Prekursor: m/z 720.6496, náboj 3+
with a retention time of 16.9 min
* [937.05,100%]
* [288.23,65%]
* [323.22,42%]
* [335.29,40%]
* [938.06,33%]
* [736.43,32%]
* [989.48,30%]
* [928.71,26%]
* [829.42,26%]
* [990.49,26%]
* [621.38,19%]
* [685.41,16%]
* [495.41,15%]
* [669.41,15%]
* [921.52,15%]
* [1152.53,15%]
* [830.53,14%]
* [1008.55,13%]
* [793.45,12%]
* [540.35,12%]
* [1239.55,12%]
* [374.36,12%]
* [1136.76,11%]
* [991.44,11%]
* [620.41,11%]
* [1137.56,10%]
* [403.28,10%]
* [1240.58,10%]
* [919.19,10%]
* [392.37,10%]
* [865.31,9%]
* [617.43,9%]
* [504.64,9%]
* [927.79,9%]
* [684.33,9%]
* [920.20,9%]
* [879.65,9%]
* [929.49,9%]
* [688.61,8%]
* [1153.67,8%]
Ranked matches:
1. (itraq8)-STQDGQSYC(cam)C(cam)EHDLR | very high, 99%
Modifications: an iTRAQ 8-plex tag on the N-terminus, carbamidomethylation on C9 and carbamidomethylation on C10 | Theoretical neutral mass: 2158.9315 Da | Share of listed intensity explained: 65% | Backbone bonds with an ion: 12 of 14 | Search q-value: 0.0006 | Residues the ladder does not order: T2-Q3, L14-R15
Matched peaks: 288.23 y2 | 335.29 y5^2 | 392.37 b1 | 403.28 y3 | 495.41 y7^2 | 540.35 y4 | 620.41 y9^2 | 621.38 b3 | 669.41 y5 | 684.33 y10^2 | 736.43 b4 | 793.45 b5 | 829.42 y6 | 830.53 y6+i | 879.65 b12^2 | 921.52 b6 | 937.05 b13^2 | 989.48 y7 | 1008.55 b7 | 1152.53 y8 | 1239.55 y9 | 1240.58 y9+i

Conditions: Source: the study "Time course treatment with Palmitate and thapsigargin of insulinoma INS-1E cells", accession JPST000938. The sample was prepared from Rattus rattus. Conditions of this sample: material: INS-1E insulinoma cells; strain: INS-1E. Proteolytic enzyme: trypsin. Fragmentation by CID; spectra measured on LTQ Orbitrap Velos. MS2 resolution: low (0.5 m/z tolerance).